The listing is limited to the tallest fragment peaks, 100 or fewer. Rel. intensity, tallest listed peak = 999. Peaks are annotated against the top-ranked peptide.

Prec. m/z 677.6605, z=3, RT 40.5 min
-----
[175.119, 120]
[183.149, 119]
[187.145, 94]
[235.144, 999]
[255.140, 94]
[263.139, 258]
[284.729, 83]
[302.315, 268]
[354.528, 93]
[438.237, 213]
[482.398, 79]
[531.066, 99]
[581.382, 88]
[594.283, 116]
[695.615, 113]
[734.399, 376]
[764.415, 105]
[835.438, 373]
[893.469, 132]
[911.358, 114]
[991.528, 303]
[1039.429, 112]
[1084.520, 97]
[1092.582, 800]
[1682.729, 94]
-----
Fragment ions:
| m/z | ion |
|---|---|
| 438.237 | y4 |
| 764.415 | y7 +NLV |
| 893.469 | y8 +E |
| 594.283 | b5 |
| 911.358 | b8 +SDD |
| 1039.429 | b9 +Q |
Ranked matches: {"HLEDVSDDQVENLVGSFK": "90%"}
Monoisotopic mass: 2029.9593 Da; Error: +0.2 ppm; Matched intensity: 15%; Taxon: Rhizopus oryzae; Observed mass: 2029.960 Da

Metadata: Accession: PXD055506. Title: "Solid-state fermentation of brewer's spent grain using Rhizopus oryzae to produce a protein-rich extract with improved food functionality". Species in the dataset: Hordeum vulgare and Rhizopus arrhizus. The sample: treatment: solid-state fermentation with Rhizopus oryzae; material: brewer's spent grain. Digestion: trypsin. Fragmentation was carried out by HCD, with Q Exactive HF as the instrument.